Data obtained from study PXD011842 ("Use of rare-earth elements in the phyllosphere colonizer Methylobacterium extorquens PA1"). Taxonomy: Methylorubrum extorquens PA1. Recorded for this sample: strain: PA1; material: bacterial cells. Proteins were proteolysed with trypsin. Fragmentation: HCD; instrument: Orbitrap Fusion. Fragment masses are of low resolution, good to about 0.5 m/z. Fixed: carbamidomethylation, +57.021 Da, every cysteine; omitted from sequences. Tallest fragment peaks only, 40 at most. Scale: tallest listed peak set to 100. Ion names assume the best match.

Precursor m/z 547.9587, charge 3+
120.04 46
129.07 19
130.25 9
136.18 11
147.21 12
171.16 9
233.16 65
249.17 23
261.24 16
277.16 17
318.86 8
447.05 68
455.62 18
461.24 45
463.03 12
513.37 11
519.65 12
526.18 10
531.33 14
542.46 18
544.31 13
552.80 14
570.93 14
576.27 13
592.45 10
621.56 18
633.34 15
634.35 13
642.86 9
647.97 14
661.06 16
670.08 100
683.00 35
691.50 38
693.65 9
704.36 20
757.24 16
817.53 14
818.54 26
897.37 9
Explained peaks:
147.21,y1
897.37,y8
592.45,y10^2+
642.86,y11^2+
691.50,y12^2+
261.24,b2
129.07,y1-H2O
233.16,a2
461.24,y12^3+ or b8-H2O^2+
120.04,imm F
Leading candidate: FLPTDK[+43.0058]GHNVETIK
ID confidence: speculative
Also possible: [+43.0058]-FLPTDKGHNVETIK, speculative
Neutral mass: 1640.854 Da